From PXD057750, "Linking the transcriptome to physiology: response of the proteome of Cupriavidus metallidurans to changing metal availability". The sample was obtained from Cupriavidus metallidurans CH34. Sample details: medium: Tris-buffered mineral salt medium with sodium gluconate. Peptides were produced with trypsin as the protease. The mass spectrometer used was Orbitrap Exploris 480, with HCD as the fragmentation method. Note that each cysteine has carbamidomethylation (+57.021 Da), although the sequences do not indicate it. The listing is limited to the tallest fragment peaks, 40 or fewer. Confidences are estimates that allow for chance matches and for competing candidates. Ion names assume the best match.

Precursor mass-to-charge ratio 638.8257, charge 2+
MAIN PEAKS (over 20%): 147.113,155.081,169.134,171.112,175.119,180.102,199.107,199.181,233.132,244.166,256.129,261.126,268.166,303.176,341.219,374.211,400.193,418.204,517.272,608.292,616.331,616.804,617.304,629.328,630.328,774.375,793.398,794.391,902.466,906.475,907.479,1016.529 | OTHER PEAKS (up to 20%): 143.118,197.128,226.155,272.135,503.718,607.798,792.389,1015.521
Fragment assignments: 147.11 (y1) | 197.13 (b2-CH4SO) | 233.13 (a2) | 261.13 (b2) | 902.47 (y8) | 1016.53 (y9)
Hits:
1. IM(+15.99)NPTTDVLEK (60%)
2. M(+15.99)LLQGGELDGAR at M+1 (15%)
The evidence is split between these peptides.
Neutral mass: 1275.637 Da